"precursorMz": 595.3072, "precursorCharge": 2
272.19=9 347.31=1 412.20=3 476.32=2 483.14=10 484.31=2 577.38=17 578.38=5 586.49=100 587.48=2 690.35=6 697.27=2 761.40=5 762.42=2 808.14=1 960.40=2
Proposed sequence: QTAQALTEAEK (99%)
PTMs: none
Chemical formula: C49H84N14O20
Mass error: +1.0 ppm
Matched intensity: 92%
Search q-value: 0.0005
Species: Butyrivibrio fibrisolvens
Order not fixed by the main ion series: Q1-T2, A3-Q4, A9-K11
Marked peaks: y3 347.31; b4-NH3 412.20; y4 476.32; b5-NH3 483.14; b5-NH3 M+1 484.31; y5 577.38; y5 M+1 578.38; prec-H2O 2+ 586.49; y6 690.35; b7-NH3 697.27; y7 761.40; y7 M+1 762.42; y9 960.40

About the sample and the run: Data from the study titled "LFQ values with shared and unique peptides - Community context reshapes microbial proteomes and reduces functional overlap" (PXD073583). Experimental condition: medium: YCFA medium. Cleaved with trypsin. Fragmentation used: CID. Fragment masses are of low resolution, good to about 0.5 m/z.